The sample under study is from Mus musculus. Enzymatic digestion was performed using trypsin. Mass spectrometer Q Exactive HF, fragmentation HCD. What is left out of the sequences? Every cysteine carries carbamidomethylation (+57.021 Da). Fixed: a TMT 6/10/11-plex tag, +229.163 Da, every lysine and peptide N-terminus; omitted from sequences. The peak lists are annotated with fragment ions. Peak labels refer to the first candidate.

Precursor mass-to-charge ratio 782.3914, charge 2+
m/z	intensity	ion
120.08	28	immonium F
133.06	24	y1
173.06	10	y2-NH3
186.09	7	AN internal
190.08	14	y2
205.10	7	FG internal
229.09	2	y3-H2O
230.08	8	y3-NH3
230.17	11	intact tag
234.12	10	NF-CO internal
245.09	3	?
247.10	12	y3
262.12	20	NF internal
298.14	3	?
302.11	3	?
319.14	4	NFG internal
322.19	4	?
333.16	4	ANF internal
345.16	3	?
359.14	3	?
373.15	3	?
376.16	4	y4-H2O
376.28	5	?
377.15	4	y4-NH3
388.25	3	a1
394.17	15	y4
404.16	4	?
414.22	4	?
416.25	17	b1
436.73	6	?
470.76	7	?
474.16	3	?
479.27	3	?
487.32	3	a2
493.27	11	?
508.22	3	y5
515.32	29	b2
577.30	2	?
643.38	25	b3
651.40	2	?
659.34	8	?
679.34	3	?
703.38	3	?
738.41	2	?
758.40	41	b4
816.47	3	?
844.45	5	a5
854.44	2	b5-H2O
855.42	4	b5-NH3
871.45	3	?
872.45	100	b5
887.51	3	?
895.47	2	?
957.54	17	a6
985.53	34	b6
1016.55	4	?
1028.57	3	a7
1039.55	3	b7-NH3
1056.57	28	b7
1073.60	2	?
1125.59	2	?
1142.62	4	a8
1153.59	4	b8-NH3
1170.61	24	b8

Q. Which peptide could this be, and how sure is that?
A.
  WVQDNIANFGGN	99%

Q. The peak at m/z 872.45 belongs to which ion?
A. m/z 872.45 is b5: the first 5 residues (WVQDN), charge 1+.